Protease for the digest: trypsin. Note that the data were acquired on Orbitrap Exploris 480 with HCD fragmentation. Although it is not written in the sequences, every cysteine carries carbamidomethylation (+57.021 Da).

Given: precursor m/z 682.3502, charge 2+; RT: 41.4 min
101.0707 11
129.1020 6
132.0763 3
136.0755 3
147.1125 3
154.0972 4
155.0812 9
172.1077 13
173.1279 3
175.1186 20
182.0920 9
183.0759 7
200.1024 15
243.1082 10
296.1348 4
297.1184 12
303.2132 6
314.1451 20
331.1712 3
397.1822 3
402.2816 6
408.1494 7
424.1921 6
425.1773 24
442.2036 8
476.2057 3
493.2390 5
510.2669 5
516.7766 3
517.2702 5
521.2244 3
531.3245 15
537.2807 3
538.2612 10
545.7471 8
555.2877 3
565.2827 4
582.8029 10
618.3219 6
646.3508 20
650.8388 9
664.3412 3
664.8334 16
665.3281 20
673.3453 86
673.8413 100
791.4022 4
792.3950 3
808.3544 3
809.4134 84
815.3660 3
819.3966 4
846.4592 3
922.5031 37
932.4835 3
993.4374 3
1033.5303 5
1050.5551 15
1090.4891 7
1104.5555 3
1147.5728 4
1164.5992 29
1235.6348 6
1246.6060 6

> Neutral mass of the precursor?
The calculation (m/z − 1.00728) × 2 returns 1362.686 Da.

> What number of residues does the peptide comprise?
Its length is 11 residues.

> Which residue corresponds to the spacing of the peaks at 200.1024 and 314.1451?
Subtraction gives 114.0427, which matches the residue mass of asparagine (N) (114.0429).

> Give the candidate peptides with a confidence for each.
QANQIYDEVKR 99%

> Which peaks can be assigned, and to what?
101.0707 = a(1)+, 136.0755 = imm Y, 172.1077 = a(2)+, 175.1186 = y(1)+, 182.0920 = b(2)-H2O+, 183.0759 = b(2)-NH3+, 200.1024 = b(2)+, 243.1082 = internal-NQ, 296.1348 = b(3)-H2O+, 297.1184 = b(3)-NH3+, 303.2132 = y(2)+, 314.1451 = b(3)+, 402.2816 = y(3)+, 424.1921 = b(4)-H2O+, 425.1773 = b(4)-NH3+, 442.2036 = b(4)+, 516.7766 = y(8)-H2O++, 517.2702 = y(8)-NH3++, 521.2244 = internal-IYDE, 531.3245 = y(4)+, 537.2807 = b(5)-H2O+, 538.2612 = b(5)-NH3+, 555.2877 = b(5)+, 582.8029 = y(9)++, 618.3219 = y(10)++, 646.3508 = y(5)+, 673.3453 = prec-H2O++, 673.8413 = prec-NH3++, 791.4022 = y(6)-H2O+, 792.3950 = y(6)-NH3+, 809.4134 = y(6)+, 815.3660 = b(7)-H2O+, 922.5031 = y(7)+, 1033.5303 = y(8)-NH3+, 1050.5551 = y(8)+, 1147.5728 = y(9)-NH3+, 1164.5992 = y(9)+, 1235.6348 = y(10)+

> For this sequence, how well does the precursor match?
The deviation from the calculated m/z of 682.3519 is -2.4 ppm.

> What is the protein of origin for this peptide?
ATPase, ParA family (BT_4002, Q8A0L9, Bacteroides thetaiotaomicron), residues 253 to 263 (shared; other genes: 6).